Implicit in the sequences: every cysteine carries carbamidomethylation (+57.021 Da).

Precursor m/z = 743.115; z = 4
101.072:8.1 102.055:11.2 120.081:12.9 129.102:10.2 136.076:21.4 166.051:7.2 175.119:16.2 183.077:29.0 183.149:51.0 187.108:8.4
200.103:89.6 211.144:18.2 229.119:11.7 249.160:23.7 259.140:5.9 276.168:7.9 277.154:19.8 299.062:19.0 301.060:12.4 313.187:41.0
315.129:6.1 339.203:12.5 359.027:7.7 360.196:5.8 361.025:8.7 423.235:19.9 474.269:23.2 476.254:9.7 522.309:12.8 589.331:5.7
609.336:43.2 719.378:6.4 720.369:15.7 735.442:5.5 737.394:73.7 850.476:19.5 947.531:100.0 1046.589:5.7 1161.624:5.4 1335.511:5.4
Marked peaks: Q immonium = 101.072; E immonium = 102.055; F immonium = 120.081; Y immonium = 136.076; y1 = 175.119; b2-17 = 183.077; int. PI-28 = 183.149; int. SV = 187.108; b2 = 200.103; int. PI = 211.144; int. ID = 229.119; int. LY-28 = 249.160; y2-17 = 259.140; y2 = 276.168; int. LY = 277.154; b3 = 313.187; int. ENA = 315.129; int. PIQ = 339.203; y6-18^2+ = 360.196; y3 = 423.235; y8^2+ = 474.269; b4 = 476.254; y4 = 522.309; b5 = 589.331; y5 = 609.336; y6-18 = 719.378; y6-17 = 720.369; y6 = 737.394; y7 = 850.476; y8 = 947.531; y9 = 1046.589; y10 = 1161.624
Suggested sequence: AQLYIDCEKMENAELDVPIQSVFTR (very strong, 99%)
Modifications: only the fixed ones
Theoretical neutral mass: 2968.4310 Da
Matched intensity: 91%
Source protein: Thrombospondin-1 (THBS1, P07996)
Residues: 165-189
Precursor neutral mass: 2968.431 Da

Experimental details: Sample: Homo sapiens. Recorded for this sample: strain: HUVEC (primary human umbilical vein endothelial cells); material: cell culture supernatant (secretome); treatment: interleukin-1 beta; method: shotgun LC-MS/MS, Q Exactive. Protease: trypsin. Fragmentation was done with HCD.